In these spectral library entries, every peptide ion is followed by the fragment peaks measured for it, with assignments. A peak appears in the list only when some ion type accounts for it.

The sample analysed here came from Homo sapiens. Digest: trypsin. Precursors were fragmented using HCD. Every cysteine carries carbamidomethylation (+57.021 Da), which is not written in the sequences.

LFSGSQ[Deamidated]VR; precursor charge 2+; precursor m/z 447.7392
120.081 ... 334 = F immonium
145.061 ... 10 = int SG
158.093 ... 12 = y1-NH3
175.120 ... 60 = y1
207.114 ... 14 = int FS-CO
233.166 ... 448 = a2
235.108 ... 21 = int FS
257.162 ... 20 = y2-NH3
261.160 ... 111 = b2
274.188 ... 121 = y2
308.656 ... 29 = y6-H2O²⁺
361.135 ... 15 = int SGSQ[Deamidated]
382.191 ... 31 = y7-H2O²⁺
403.231 ... 10 = y3
438.731 ... 17 = p-H2O²⁺
490.263 ... 28 = y4
547.285 ... 125 = y5
616.307 ... 40 = y6-H2O
634.317 ... 1000 = y6
763.374 ... 60 = y7-H2O
781.386 ... 196 = y7
Reliability: confident